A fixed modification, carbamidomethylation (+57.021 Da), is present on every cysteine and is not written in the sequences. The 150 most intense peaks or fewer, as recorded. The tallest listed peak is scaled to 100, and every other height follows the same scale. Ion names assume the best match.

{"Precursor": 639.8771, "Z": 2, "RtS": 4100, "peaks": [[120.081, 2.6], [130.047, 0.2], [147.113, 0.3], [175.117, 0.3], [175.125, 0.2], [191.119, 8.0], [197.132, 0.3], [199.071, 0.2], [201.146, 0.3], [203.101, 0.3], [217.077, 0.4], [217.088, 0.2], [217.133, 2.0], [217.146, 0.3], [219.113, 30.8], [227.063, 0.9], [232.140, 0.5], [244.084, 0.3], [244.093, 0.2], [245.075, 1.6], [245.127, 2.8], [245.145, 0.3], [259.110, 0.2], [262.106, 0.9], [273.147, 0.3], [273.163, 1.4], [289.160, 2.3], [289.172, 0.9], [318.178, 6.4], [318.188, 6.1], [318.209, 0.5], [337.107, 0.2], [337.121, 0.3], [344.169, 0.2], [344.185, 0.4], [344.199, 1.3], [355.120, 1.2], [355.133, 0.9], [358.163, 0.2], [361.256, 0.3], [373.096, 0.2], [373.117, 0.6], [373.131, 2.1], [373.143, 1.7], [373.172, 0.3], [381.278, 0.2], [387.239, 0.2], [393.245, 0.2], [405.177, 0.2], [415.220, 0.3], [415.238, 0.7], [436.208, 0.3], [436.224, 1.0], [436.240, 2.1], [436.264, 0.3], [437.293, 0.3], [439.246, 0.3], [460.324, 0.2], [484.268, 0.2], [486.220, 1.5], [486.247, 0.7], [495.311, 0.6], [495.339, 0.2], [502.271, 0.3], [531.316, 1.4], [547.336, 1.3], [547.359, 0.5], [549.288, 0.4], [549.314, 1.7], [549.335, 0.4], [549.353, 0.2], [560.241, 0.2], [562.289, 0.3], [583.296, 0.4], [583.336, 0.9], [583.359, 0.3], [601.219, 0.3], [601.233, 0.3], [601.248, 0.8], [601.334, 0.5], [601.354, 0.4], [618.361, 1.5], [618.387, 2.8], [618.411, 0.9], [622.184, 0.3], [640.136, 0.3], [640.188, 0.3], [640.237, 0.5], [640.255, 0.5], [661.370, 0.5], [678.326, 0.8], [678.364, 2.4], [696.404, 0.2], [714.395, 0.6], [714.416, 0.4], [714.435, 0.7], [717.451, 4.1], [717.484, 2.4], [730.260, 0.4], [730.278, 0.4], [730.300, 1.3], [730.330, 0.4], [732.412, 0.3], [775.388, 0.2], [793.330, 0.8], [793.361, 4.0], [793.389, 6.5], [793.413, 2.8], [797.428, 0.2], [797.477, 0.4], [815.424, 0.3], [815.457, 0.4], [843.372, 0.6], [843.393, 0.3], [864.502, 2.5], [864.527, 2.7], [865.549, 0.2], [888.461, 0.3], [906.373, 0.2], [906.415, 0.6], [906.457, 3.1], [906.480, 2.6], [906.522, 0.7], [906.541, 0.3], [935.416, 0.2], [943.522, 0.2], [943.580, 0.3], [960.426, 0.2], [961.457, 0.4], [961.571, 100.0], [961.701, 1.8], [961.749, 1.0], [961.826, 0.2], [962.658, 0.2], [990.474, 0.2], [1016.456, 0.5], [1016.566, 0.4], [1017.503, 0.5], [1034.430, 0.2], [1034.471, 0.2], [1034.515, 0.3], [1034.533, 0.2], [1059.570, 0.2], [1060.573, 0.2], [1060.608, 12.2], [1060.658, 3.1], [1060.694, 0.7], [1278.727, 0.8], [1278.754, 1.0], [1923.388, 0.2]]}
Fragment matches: 961.57 y9 | 219.11 b2 | 191.12 a2 | 318.18 b3 | 717.45 y7 | 1060.66 y10 | 245.13 internal PF | 618.39 y6 | 864.53 y8 | 120.08 imm F | 217.13 internal PF-CO | 344.20 internal FVP | 547.34 y5 | 1278.75 precursor | 415.24 b4 | 714.40 b7-H2O | 661.37 b6 | 601.33 internal PFVASV | 601.35 y6-NH3 | 943.58 y9-H2O | 732.41 b7 | 147.11 y1 | 387.24 a4
Candidate sequences:
1. AFVPFVASVLTK - 99%
Mods: none
Theoretical neutral mass: 1277.7384 Da
Explained intensity: 62%
Bonds covered: 7 of 11
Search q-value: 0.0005
Precursor neutral mass: 1277.740 Da
Order not fixed by the main ion series: A1-F2, S8-T11

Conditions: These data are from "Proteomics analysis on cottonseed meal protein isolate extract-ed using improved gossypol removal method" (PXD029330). Biological source: Gossypium hirsutum. Sample conditions: material: cottonseed meal protein isolate; treatment: gossypol removal (phosphoric acid in ethanol). Digested with trypsin. Run on TripleTOF 6600.